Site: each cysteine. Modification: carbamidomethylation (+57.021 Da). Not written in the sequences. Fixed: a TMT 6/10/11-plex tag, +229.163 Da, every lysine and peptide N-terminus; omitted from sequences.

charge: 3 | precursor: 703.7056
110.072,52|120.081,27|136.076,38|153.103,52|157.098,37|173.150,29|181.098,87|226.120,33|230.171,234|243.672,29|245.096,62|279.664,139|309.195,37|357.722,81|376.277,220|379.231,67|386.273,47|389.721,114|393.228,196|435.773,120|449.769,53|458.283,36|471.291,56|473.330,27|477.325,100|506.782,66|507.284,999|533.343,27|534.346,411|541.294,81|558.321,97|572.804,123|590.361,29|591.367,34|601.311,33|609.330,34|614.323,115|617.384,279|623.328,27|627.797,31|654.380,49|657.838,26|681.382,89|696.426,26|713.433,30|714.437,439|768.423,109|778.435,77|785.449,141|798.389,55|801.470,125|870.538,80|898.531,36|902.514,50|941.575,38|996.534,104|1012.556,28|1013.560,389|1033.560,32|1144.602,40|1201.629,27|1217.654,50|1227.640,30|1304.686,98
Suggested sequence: RGDLNINMTSPM[Oxidation]GTK (90%)
Mods: oxidation on M12
Chemical formula: C82[13C]8H155N23[15N]2O28S2
Calculated mass: 2108.1124 Da
Share of listed intensity explained: 53%
Neutral mass: 2108.095 Da
Order taken from the database: G2-D3, L4-N5, N7-S10
Peak annotations: 230.171 [cleaved tag] | 279.664 [b3²⁺] | 357.722 [y5-CH4SO²⁺] | 376.277 [y1] | 386.273 [b1] | 389.721 [y5²⁺] | 393.228 [b5²⁺] | 449.769 [b6²⁺] | 477.325 [y2] | 534.346 [y3] | 541.294 [b3-NH3] | 558.321 [b3] | 614.323 [b9-NH3²⁺] | 617.384 [y4-CH4SO] | 654.380 [b4-NH3] | 657.838 [b10-NH3²⁺] | 681.382 [y4] | 714.437 [y5-CH4SO] | 768.423 [b5-NH3] | 778.435 [y5] | 785.449 [b5] | 801.470 [y6-CH4SO] | 870.538 [a6] | 898.531 [b6] | 902.514 [y7-CH4SO] | 1033.560 [y8-CH4SO] | 1227.640 [b9-NH3]

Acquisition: The analysed material came from Mus musculus. Sample conditions: strain: C57BL/6J; material: pancreatic islets.